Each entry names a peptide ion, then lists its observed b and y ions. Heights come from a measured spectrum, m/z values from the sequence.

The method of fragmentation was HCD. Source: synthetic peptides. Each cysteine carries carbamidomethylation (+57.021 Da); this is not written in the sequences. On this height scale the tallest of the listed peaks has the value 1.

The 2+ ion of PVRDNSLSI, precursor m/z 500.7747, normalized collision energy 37
132.10 | 0.44 y1
197.13 | 0.06 b2
219.13 | 0.57 y2
234.63 | 0.02 b4^2
291.65 | 0.09 b5^2
335.17 | 0.23 b6^2
353.23 | 0.06 b3
391.71 | 0.01 b7^2
435.23 | 0.04 b8^2
468.26 | 0.09 b4
582.30 | 0.21 b5
669.33 | 1.00 b6
782.42 | 0.31 b7
804.42 | 0.04 y7
869.45 | 0.14 b8
903.49 | 0.03 y8

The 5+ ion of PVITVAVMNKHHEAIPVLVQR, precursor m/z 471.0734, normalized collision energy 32
175.12 | 0.26 y1
197.13 | 0.43 b2
201.63 | 0.06 y3^2
258.17 | 0.06 y4^2
303.18 | 0.49 y2
310.21 | 0.11 b3
356.23 | 0.04 y6^2
402.25 | 1.00 y3
411.26 | 0.07 b4
433.58 | 0.02 y11^3
486.26 | 0.06 b13^3
509.94 | 0.27 b14^3
515.33 | 0.81 y4
547.64 | 0.63 b15^3
579.99 | 0.21 b16^3
591.00 | 0.43 y15^3
613.01 | 0.02 b17^3
614.40 | 0.03 y5
649.87 | 0.03 y11^2
664.37 | 0.03 b12^2
680.43 | 0.03 b7
711.45 | 0.05 y6
764.41 | 0.14 b14^2
820.95 | 0.19 b15^2
919.01 | 0.03 b17^2

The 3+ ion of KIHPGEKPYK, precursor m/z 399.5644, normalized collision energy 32
147.11 | 1.00 y1
310.18 | 0.34 y2
379.25 | 0.30 b3
407.23 | 0.70 y3
409.72 | 0.61 y7^2
535.32 | 0.27 y4
662.36 | 0.31 b6
721.39 | 0.41 y6
818.44 | 0.67 y7

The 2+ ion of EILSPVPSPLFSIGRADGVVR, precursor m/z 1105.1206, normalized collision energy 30
175.12 | 0.25 y1
243.13 | 0.12 b2
356.22 | 0.04 b3
430.28 | 1.00 y4
443.25 | 0.06 b4
540.30 | 0.03 b5
616.34 | 0.03 y6
639.37 | 0.05 b6
693.90 | 0.05 y13^2
785.94 | 0.21 y15^2
884.00 | 0.15 y17^2
927.52 | 0.10 y18^2
984.06 | 0.06 y19^2
1040.60 | 0.15 y20^2
1570.87 | 0.04 y15
1779.96 | 0.21 b17